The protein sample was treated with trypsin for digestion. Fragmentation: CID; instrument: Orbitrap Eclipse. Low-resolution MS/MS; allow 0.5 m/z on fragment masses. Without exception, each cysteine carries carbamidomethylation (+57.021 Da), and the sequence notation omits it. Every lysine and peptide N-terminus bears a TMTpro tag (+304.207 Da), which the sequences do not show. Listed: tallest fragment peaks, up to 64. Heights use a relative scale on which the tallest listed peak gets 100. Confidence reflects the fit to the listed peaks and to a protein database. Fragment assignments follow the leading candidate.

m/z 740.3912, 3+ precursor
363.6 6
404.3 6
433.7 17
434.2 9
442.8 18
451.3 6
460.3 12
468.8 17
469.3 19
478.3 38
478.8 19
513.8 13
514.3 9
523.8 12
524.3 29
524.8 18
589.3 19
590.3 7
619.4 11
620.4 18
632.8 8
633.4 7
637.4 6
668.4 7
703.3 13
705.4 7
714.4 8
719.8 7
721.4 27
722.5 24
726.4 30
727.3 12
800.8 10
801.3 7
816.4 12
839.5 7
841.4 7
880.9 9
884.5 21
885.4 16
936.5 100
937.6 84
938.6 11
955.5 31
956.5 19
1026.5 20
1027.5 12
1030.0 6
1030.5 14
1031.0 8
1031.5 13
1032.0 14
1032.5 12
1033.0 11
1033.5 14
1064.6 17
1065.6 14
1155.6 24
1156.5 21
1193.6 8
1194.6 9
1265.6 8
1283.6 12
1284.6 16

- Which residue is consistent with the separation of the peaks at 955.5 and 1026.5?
  The distance between the peaks is 71.0, which fits the residue mass of alanine (A), 71.0.

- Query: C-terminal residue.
  Arginine, written R.

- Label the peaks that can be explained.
  y4 460.3
y5 +E 589.3
y6 +H 726.4
y6++ 363.6
y7 +I 839.5
y8 +P 936.5
y8++ 468.8
y9 +Q 1064.6
y10 +E 1193.6
y11++ +A 632.8
y12++ +A 668.4
b1 +V 404.3
b3 +TD 620.4
b4 +T 721.4
b5 +Y 884.5
b6 +A 955.5
b6++ 478.3
b7 +A 1026.5
b8 +E 1155.6
b9 +Q 1283.6
b12++ +PIH 816.4
b4-H2O 703.3
b9-H2O 1265.6
y5 isotope 590.3
y6 isotope 727.3
b6 isotope 956.5
b7 isotope 1027.5
y9 isotope 1065.6
b8 isotope 1156.5

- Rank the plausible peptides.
  VTDTYAAEQPIHELTAR, probability 99%

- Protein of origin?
  OpcA, an allosteric effector of glucose-6-phosphate dehydrogenase, actinobacterial (KY5_1862, A0A291Q515), residues 148 to 164.

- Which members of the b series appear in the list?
  b1, b3, b4, b5, b6, b7, b8, b9 and b12.

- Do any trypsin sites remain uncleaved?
  Count: 0.